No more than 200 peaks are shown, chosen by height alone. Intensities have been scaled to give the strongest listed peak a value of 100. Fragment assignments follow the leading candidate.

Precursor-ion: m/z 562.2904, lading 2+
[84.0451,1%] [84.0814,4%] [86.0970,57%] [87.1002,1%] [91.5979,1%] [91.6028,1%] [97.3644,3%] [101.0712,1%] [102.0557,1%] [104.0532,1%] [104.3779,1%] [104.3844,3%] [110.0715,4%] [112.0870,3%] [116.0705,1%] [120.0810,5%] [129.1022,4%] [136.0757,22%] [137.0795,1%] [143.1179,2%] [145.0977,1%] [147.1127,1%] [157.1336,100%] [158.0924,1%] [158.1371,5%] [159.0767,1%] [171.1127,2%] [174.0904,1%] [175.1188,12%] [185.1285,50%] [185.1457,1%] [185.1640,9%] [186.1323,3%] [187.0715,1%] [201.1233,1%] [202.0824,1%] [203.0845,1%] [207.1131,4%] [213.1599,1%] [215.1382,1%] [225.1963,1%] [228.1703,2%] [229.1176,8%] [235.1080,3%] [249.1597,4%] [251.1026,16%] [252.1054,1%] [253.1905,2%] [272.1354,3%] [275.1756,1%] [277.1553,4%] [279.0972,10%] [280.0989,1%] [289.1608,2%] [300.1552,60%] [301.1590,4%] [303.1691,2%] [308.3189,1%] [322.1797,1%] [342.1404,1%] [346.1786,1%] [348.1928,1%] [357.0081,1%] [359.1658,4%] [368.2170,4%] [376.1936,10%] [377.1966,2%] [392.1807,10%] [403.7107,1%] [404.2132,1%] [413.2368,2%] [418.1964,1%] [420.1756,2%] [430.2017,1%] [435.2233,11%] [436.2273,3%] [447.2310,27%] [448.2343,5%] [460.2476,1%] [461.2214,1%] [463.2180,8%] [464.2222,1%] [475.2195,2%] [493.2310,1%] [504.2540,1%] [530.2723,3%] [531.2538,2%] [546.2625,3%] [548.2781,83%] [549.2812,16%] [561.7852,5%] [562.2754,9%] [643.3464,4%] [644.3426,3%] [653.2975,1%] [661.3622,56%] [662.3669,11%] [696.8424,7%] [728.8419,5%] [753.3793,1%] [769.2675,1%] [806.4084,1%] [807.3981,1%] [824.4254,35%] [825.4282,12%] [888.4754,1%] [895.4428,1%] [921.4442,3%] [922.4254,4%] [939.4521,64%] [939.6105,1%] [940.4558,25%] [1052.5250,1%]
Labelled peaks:
mz,ion
175.1188,y1 +R
289.1608,y2 +N
376.1936,y3 +S
447.2310,y4 +A
548.2781,y5 +T
661.3622,y6 +L
824.4254,y7 +Y
939.4521,y8 +D
185.1285,b2 +AL
300.1552,b3 +D
463.2180,b4 +Y
158.0924,y1-NH3
272.1354,y2-NH3
359.1658,y3-NH3
430.2017,y4-NH3
530.2723,y5-H2O
531.2538,y5-NH3
643.3464,y6-H2O
322.1797,y6-H2O 2+
806.4084,y7-H2O
807.3981,y7-NH3
403.7107,y7-H2O 2+
921.4442,y8-H2O
922.4254,y8-NH3
461.2214,y8-H2O 2+
157.1336,a2
435.2233,a4
159.0767,int(AS)
201.1233,int(LD-CO)
202.0824,int(SN)
215.1382,int(LT)
229.1176,int(LD)
249.1597,int(YL-CO)
251.1026,int(DY-CO)
277.1553,int(YL)
279.0972,int(DY)
392.1807,int(LDY)
493.2310,int(DYLT)
86.0970,immonium L/I
112.0870,immonium R-NH3
136.0757,immonium Y
87.1002,immonium L/I isotope
137.0795,immonium Y isotope
158.1371,a2 isotope
186.1323,b2 isotope
252.1054,int(DY-CO) isotope
280.0989,int(DY) isotope
301.1590,b3 isotope
377.1966,y3 isotope
436.2273,a4 isotope
448.2343,y4 isotope
464.2222,b4 isotope
549.2812,y5 isotope
662.3669,y6 isotope
825.4282,y7 isotope
940.4558,y8 isotope
What it could be:
1) ALDYLTASNR | 99%
PTMs: none | Formula: C48H78N14O17 | Monoisotopic mass: 1122.5669 Da | Share of listed intensity explained: 86% | Bonds covered: 8 of 9 | Source protein: Glutamate synthase (NADPH) small subunit (Pden_0490, A1AZA8) | Stretches of unproven order: A1-L2

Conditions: Species: Paracoccus denitrificans SD1. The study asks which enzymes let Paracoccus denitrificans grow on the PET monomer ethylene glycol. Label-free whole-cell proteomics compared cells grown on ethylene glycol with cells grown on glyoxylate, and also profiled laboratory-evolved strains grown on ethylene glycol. The sample: material: cells. The protease used was trypsin. The spectra come from Orbitrap Exploris 480, and fragmentation was by HCD.